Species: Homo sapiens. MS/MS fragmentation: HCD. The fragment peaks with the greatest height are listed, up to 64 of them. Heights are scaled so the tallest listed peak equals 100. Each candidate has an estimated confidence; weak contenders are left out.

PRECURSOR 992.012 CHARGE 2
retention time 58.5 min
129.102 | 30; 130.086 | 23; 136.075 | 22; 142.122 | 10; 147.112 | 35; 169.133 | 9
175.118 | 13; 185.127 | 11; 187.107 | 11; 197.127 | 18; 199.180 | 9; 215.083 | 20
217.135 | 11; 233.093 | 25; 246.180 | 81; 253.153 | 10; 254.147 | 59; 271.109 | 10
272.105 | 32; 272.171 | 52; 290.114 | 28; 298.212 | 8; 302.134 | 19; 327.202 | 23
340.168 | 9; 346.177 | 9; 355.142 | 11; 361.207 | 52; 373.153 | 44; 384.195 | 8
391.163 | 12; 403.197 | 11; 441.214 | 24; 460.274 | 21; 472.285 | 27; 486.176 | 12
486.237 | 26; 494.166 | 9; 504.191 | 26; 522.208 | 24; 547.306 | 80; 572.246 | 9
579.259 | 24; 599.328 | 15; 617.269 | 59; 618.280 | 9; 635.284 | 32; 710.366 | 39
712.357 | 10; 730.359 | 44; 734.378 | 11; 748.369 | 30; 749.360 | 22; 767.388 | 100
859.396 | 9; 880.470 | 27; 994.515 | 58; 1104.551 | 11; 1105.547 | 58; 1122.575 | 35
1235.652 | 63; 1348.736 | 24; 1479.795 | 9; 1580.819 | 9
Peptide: ITGMTMLLQNLGYSVDVK
Probability correct: 0.99
Mods: none
Molecular formula: C87H147N21O27S2
Bonds covered: 14 of 17
Source protein: Caspase-1 (CASP1, P29466)
Residues: 186-203
Species: Homo sapiens
Marked peaks: 129.102 [y1-H2O] | 130.086 [y1-NH3] | 136.075 [imm Y] | 147.112 [y1] | 187.107 [internal SV] | 197.127 [b2-H2O] | 215.083 [internal MT-H2O] | 233.093 [internal MT] | 246.180 [y2] | 254.147 [b3-H2O] | 272.105 [internal TGM-H2O] | 290.114 [internal TGM] | 302.134 [internal SVD] | 346.177 [internal TML] | 361.207 [y3] | 391.163 [internal TGMT] | 403.197 [b4] | 460.274 [y4] | 486.237 [b5-H2O] | 547.306 [y5] | 617.269 [b6-H2O] | 635.284 [b6] | 710.366 [y6] | 730.359 [b7-H2O] | 748.369 [b7] | 767.388 [y7] | 880.470 [y8] | 994.515 [y9] | 1104.551 [y10-H2O] | 1105.547 [y10-NH3] | 1122.575 [y10] | 1235.652 [y11] | 1348.736 [y12] | 1479.795 [y13] | 1580.819 [y14]